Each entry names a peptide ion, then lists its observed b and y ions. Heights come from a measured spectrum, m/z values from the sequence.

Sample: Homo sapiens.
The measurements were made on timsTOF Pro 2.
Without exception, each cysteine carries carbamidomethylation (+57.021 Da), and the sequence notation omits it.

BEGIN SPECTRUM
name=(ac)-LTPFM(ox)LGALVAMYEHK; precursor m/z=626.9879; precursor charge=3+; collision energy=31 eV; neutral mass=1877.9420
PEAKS
559.787 | 1.00 "y10++"
284.172 | 0.91 "y2+"
877.424 | 0.90 "y7+"
707.318 | 0.80 "y5+"
576.278 | 0.78 "y4+"
778.355 | 0.72 "y6+"
889.449 | 0.68 "b8+"
531.276 | 0.64 "y9++"
495.758 | 0.62 "y8++"
439.215 | 0.58 "y7++"
616.329 | 0.49 "y11++"
990.508 | 0.44 "y8+"
1118.566 | 0.43 "y10+"
1061.545 | 0.42 "y9+"
413.214 | 0.41 "y3+"
1002.533 | 0.38 "b9+"
648.306 | 0.30 "b5+"
1231.650 | 0.20 "y11+"
818.412 | 0.06 "b7+"
END SPECTRUM

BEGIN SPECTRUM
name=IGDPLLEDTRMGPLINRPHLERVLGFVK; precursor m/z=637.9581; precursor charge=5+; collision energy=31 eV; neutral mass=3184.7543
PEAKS
725.936 | 1.00 "y12++"
383.193 | 0.69 "b4+"
818.525 | 0.51 "y7+"
286.140 | 0.48 "b3+"
609.361 | 0.45 "b6+"
647.885 | 0.41 "y11++"
496.277 | 0.34 "b5+"
738.403 | 0.31 "b7+"
1241.620 | 0.28 "b11+"
973.078 | 0.24 "y17++"
662.424 | 0.05 "y6+"
END SPECTRUM

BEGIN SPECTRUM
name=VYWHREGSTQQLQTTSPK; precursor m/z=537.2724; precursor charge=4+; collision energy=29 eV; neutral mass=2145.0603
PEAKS
661.352 | 1.00 "y6+"
622.794 | 0.75 "b10++"
432.245 | 0.72 "y4+"
436.214 | 0.60 "b6++"
533.293 | 0.57 "y5+"
686.823 | 0.45 "b11++"
558.765 | 0.44 "b9++"
508.241 | 0.40 "b8++"
515.780 | 0.40 "y9++"
774.436 | 0.39 "y7+"
807.395 | 0.38 "b13++"
331.198 | 0.36 "y3+"
244.166 | 0.35 "y2+"
743.365 | 0.32 "b12++"
871.421 | 0.24 "b6+"
849.432 | 0.24 "y15++"
1000.485 | 0.17 "b17++"
902.494 | 0.16 "y8+"
1485.723 | 0.14 "b12+"
1244.581 | 0.04 "b10+"
928.442 | 0.03 "b7+"
END SPECTRUM